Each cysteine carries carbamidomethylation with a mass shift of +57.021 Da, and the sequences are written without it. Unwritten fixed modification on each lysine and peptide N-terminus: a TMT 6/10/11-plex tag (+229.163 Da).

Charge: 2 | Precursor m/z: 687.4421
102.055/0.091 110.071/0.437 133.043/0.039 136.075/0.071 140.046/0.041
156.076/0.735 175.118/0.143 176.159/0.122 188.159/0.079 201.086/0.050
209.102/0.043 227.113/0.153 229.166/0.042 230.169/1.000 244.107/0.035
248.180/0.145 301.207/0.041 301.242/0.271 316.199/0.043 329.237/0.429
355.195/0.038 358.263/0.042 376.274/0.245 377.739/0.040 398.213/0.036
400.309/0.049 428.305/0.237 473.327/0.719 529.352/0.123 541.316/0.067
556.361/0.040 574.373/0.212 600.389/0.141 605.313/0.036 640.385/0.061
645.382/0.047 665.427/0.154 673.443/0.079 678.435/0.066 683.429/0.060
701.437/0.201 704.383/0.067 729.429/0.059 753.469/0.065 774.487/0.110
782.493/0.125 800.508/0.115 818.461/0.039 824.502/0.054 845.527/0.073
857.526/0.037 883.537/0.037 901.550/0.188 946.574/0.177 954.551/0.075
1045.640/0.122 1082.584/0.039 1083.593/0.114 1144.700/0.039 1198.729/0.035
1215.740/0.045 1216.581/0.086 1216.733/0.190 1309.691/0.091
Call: VVTATVTPK (0.99)
Modifications: only the fixed ones
Elemental formula: C57[13C]8H114N12[15N]2O17
Calculated monoisotopic mass: 1372.8695 Da
Error: +0.1 ppm
Explained intensity: 56%
Bonds covered: 8 of 8
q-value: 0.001
Protein: Tripeptidyl-peptidase 2 (NEMVEDRAFT_v1g176183, A7T1C0)
Location: 552-560
Measured neutral mass: 1372.870 Da
Cleavage: one end was not made by the enzyme
Order not fixed by the main ion series: none
Fragment ions:
intact tag: 230.17
y(2)+: 473.33
b(1)+: 329.24
a(1)+: 301.24
y(1)+: 376.27
b(2)+: 428.31
y(3)+: 574.37
b(5)+: 701.44
b(7)+: 901.55
y(7)+: 946.57
b(4)+: 600.39
b(6)-H2O+: 782.49
b(3)+: 529.35
y(8)+: 1045.64
b(6)+: 800.51
y(5)+: 774.49
y(4)+: 673.44
y(6)+: 845.53
precursor-H2O++: 678.44
b(5)-H2O+: 683.43
a(2)+: 400.31
y(1)-H2O+: 358.26
y(3)-H2O+: 556.36
b(7)-H2O+: 883.54

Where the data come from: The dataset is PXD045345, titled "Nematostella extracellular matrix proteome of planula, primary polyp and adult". The analysed material came from Nematostella vectensis. Enzyme used for proteolysis: trypsin. Acquisition was done on Q Exactive.